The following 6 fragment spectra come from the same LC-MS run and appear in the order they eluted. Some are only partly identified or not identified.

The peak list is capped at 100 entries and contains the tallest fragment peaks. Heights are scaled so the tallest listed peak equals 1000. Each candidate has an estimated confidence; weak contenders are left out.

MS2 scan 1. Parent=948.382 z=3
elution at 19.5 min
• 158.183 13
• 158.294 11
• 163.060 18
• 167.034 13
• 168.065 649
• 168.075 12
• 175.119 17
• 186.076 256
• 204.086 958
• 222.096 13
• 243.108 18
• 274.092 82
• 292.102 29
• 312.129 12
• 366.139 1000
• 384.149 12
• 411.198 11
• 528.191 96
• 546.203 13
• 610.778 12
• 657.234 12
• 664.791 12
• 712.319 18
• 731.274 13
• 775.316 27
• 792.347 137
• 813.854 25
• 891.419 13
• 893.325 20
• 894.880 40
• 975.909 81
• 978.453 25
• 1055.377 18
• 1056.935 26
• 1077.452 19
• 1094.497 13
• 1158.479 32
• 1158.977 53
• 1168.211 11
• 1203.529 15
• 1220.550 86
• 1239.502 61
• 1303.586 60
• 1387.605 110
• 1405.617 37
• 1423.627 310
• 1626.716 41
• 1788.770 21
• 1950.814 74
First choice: NQSVPLSC(cam)C(cam)R carrying about 1623 Da of N-glycan of unsettled composition
P(correct): 0.90
Not ruled out: -
Measured neutral mass: 2842.124 Da
Peaks accounted for:
168.065,HexNAc-2H2O
175.119,y1
186.076,HexNAc-H2O
204.086,HexNAc
243.108,b2
312.129,b3-H2O
366.139,HexHexNAc
411.198,b4-H2O
528.191,Hex2HexNAc
610.778,Y0++
712.319,Y1++
775.316,y6-NH3
792.347,y6
813.854,Y2++
891.419,y7
894.880,Y3++
975.909,Y4++
978.453,y8
1056.935,Y5++
1220.550,Y0
1423.627,Y1
1626.716,Y2
1788.770,Y3
1950.814,Y4

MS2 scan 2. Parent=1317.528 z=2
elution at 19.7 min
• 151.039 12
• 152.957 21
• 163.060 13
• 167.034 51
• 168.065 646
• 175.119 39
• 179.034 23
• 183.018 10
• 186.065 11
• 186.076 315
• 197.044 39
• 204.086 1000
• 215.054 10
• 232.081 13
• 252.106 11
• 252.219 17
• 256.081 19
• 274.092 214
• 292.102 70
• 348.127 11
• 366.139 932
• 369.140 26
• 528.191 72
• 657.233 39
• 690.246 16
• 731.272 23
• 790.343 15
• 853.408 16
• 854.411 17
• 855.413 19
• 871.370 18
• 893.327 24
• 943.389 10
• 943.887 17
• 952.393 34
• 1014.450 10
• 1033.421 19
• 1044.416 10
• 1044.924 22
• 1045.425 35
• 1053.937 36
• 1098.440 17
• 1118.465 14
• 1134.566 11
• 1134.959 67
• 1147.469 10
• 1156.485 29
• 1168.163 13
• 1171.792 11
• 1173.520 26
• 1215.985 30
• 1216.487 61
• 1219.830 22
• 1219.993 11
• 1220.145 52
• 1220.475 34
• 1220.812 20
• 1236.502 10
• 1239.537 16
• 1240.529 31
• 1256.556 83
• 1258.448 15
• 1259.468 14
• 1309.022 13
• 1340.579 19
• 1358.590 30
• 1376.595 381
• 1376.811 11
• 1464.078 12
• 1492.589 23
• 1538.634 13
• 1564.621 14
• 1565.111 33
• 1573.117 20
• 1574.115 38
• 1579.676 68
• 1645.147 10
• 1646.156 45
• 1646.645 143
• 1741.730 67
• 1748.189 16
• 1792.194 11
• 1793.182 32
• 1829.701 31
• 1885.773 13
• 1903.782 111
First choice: none found
Measured neutral mass: 2633.041 Da

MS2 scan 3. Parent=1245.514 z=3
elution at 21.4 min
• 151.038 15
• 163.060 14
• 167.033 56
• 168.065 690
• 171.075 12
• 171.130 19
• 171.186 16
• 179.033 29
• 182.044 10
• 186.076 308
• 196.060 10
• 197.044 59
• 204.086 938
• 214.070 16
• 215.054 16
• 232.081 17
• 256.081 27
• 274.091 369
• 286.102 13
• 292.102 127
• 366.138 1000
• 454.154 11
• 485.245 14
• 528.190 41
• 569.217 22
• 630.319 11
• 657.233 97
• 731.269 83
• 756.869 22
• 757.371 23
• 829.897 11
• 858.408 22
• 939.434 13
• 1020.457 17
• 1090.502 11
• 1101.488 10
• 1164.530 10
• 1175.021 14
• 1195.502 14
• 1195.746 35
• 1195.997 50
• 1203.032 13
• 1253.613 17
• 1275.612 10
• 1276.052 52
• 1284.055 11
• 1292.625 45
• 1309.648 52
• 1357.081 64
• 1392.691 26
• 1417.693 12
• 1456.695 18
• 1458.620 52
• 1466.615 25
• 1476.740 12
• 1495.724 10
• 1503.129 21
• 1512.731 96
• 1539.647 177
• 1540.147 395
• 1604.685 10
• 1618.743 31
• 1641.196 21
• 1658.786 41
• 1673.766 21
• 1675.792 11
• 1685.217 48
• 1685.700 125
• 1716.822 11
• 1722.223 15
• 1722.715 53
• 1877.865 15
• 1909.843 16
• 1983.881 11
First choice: YLYLASN(HexNAc5Hex6Fuc1NeuAc1)HSNK
P(correct): 0.90
Not ruled out: -
Cleavages seen: 2 of 10
Measured neutral mass: 3733.520 Da
Peaks accounted for:
168.065,HexNAc-2H2O
186.076,HexNAc-H2O
204.086,HexNAc
274.091,NeuAc-H2O
292.102,NeuAc
366.138,HexHexNAc
485.245,y4
528.190,Hex2HexNAc
657.233,HexHexNAcNeuAc
756.869,Y1++
757.371,y7
829.897,Y1+Fuc++
858.408,Y2++
939.434,Y3++
1020.457,Y4++
1101.488,Y5++
1309.648,Y0
1512.731,Y1
1658.786,Y1+Fuc
1877.865,Y3

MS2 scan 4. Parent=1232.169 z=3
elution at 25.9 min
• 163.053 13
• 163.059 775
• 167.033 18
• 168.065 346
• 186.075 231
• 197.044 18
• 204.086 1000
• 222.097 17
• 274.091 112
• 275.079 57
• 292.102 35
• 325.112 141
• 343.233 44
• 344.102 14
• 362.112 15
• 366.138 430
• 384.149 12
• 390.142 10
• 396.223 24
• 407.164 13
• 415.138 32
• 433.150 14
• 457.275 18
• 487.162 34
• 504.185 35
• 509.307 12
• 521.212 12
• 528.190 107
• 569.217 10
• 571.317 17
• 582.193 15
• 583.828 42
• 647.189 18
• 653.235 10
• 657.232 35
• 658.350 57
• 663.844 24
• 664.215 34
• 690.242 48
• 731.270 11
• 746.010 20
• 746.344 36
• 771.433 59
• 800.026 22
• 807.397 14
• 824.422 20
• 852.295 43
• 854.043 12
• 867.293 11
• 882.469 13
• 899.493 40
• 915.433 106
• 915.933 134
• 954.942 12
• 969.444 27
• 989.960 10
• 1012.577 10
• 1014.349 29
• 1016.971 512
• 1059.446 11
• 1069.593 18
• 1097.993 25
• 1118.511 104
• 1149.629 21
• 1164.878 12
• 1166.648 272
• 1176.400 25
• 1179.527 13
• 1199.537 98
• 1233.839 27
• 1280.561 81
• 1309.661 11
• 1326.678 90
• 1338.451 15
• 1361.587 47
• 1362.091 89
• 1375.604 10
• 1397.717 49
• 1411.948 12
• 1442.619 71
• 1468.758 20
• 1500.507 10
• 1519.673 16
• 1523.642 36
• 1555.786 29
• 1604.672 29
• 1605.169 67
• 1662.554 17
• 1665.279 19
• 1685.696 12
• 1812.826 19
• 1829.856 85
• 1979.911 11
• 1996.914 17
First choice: NC(cam)SAAC(cam)PGLQLSNNPVK carrying about 1865 Da of N-glycan of unsettled composition
P(correct): 0.90
Not ruled out: -
Measured neutral mass: 3693.485 Da
Peaks accounted for:
168.065,HexNAc-2H2O
186.075,HexNAc-H2O
204.086,HexNAc
275.079,b2
343.233,y3
344.102,b3-H2O
362.112,b3
366.138,HexHexNAc
390.142,internal-C(cam)SAA
396.223,internal-PGLQ
415.138,b4-H2O
433.150,b4
457.275,y4
487.162,b5-NH3
504.185,b5
509.307,internal-PGLQL
528.190,Hex2HexNAc
571.317,y5
583.828,y11++
647.189,b6-NH3
658.350,y6
663.844,y12++
664.215,b6
746.010,Y2+++
746.344,Y2+++ iso1
771.433,y7
800.026,Y3+++
854.043,Y4+++
882.469,y8-NH3
899.493,y8
915.433,Y0++
915.933,Y0++ iso1
1012.577,y9
1016.971,Y1++
1069.593,y10
1118.511,Y2++
1149.629,y11-NH3
1166.648,y11
1199.537,Y3++
1280.561,Y4++
1309.661,y12-NH3
1326.678,y12
1361.587,Y5++
1362.091,Y5++ iso1
1397.717,y13
1468.758,y14
1555.786,y15
1829.856,Y0

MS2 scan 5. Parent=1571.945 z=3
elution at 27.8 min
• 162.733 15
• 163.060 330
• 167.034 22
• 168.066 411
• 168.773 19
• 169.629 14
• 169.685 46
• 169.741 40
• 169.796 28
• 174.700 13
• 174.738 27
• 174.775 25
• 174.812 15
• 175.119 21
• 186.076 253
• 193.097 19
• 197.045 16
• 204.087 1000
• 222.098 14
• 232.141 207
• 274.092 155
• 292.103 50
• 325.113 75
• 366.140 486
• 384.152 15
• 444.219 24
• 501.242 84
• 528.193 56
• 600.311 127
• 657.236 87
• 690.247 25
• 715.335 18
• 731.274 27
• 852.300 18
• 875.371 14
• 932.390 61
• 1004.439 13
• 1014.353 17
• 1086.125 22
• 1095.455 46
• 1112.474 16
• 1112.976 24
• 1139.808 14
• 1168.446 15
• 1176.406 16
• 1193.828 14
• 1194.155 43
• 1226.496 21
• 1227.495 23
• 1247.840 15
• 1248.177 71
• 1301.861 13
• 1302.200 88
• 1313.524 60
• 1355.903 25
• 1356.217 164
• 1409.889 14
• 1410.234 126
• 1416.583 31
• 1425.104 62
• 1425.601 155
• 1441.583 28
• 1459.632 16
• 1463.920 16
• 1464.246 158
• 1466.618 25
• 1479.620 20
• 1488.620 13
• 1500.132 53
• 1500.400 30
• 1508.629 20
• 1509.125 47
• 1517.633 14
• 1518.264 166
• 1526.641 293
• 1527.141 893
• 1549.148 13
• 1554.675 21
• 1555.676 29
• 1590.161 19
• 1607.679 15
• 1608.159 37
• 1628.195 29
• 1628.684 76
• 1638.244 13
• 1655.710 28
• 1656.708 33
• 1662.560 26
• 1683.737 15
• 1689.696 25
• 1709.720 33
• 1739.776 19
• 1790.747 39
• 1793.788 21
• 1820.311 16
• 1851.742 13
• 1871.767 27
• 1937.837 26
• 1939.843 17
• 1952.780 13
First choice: GYYNQSEAGSHTLQSMYGC(cam)DVGPDGR with an N-glycan of about 1865 Da, composition not settled
P(correct): 0.90
Not ruled out: -
Measured neutral mass: 4712.813 Da
Peaks accounted for:
168.066,HexNAc-2H2O
175.119,y1
186.076,HexNAc-H2O
193.097,a2
204.087,HexNAc
232.141,y2
366.140,HexHexNAc
384.152,b3
444.219,y4
501.242,y5
528.193,Hex2HexNAc
600.311,y6
715.335,y7
875.371,y8
932.390,y9
1004.439,y19++
1095.455,y10
1112.474,y21++
1112.976,y21++ iso1
1139.808,Y3+++
1193.828,Y4+++
1194.155,Y4+++ iso1
1226.496,y11
1227.495,y11 iso1
1247.840,Y5+++
1313.524,y12
1425.104,Y0++
1425.601,Y0++ iso1
1441.583,y13
1526.641,Y1++
1527.141,Y1++ iso1
1554.675,y14
1555.676,y14 iso1
1628.195,Y2++
1628.684,Y2++ iso1
1655.710,y15
1656.708,y15 iso1

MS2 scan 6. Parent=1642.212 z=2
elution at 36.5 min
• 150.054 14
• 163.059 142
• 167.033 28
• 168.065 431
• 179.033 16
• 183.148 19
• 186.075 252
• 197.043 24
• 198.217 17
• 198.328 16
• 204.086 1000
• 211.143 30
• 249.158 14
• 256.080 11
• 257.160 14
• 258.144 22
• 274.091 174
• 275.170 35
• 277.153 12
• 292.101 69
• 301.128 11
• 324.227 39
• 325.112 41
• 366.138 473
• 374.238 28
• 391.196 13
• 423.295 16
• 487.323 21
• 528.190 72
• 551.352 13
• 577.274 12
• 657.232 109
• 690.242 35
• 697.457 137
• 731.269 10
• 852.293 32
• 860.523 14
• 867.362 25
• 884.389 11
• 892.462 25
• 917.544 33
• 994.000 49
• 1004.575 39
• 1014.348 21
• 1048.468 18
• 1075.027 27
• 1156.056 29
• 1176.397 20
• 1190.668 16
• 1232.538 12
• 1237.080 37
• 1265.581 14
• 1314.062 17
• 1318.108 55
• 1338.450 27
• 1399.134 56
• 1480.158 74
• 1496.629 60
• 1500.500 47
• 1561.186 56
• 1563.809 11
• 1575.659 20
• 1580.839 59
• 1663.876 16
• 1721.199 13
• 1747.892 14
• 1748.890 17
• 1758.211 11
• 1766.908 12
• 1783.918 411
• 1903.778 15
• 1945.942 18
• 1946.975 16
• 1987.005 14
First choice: IYNWSGYPLLVQK carrying about 1703 Da of N-glycan of unsettled composition
P(correct): 0.90
Not ruled out: -
Measured neutral mass: 3282.409 Da
Peaks accounted for:
168.065,HexNAc-2H2O
183.148,internal-PL-CO
186.075,HexNAc-H2O
204.086,HexNAc
211.143,internal-PL
249.158,a2
257.160,y2-H2O
258.144,y2-NH3
275.170,y2
277.153,b2
301.128,internal-NW
324.227,internal-PLL
366.138,HexHexNAc
374.238,y3
391.196,b3
423.295,internal-PLLV
487.323,y4
528.190,Hex2HexNAc
551.352,internal-PLLVQ
577.274,b4
697.457,y6
860.523,y7
867.362,b7-NH3
884.389,b7
892.462,Y1++
917.544,y8
994.000,Y2++
1004.575,y9
1075.027,Y3++
1156.056,Y4++
1237.080,Y5++
1580.839,Y0
1783.918,Y1
1987.005,Y2

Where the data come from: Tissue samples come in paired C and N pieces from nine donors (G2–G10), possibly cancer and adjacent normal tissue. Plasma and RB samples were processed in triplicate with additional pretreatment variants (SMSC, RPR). Peptides were produced with trypsin as the protease. The fragmentation method was HCD.